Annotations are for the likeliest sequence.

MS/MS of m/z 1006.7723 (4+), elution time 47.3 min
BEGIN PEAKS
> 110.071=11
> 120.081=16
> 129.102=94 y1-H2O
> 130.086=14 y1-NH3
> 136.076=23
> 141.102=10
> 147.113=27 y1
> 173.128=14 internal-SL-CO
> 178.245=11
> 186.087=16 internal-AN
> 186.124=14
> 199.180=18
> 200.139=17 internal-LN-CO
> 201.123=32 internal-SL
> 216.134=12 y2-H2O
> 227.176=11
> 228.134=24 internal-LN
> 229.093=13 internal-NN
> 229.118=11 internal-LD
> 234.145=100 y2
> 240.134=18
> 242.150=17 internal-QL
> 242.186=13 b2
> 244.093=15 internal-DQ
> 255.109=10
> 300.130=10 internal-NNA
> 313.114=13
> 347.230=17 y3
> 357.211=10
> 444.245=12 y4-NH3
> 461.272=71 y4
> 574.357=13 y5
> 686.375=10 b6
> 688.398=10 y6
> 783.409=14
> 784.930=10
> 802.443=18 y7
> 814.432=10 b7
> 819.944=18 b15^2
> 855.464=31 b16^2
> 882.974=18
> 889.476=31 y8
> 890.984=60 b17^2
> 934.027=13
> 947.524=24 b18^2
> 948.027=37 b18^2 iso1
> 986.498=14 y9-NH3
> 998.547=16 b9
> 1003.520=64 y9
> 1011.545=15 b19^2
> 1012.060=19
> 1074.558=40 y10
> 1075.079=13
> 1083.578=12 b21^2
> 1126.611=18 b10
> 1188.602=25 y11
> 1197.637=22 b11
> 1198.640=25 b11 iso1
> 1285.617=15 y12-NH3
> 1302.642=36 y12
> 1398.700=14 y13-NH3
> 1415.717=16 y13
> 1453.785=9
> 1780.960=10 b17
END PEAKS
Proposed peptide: IKSLEDQLAQAK[Carbamidomethyl]ANAAALQGSLDQSLNNANSNNINISK
Probability: 70%
Also possible: none
Measured neutral mass: 4023.060 Da

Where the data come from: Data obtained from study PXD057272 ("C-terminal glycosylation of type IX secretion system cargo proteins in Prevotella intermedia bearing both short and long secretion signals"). The specimen is from Prevotella intermedia ATCC 25611 = DSM 20706. Recorded for this sample: strain: ATCC 25611; medium: brain-heart infusion and tryptic soy broth with hemin, vitamin K and cysteine; time: 24 h growth. Protein cleavage by trypsin. The experiment used Orbitrap Fusion Lumos as its mass spectrometer.